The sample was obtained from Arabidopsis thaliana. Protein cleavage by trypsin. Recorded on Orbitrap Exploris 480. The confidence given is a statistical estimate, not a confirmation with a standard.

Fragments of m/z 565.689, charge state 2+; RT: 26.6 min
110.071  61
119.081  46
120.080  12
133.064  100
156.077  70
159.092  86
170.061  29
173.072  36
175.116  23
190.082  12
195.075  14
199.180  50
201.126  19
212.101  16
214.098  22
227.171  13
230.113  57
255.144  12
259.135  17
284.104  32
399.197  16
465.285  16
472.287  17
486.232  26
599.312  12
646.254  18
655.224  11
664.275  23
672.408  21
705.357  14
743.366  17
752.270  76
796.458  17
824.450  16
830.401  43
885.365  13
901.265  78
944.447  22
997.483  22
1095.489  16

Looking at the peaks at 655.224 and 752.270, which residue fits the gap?
Observed difference: 97.046. Matching residue: proline (P). Residue mass: 97.053.

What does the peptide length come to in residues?
9 residues.

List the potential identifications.
TQC(+45.99)PSEC(+45.99)DR (98%)

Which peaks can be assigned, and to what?
y1 175.12; b2-H2O 212.10; b2 230.11; y5 655.22; y6 752.27; y7 901.27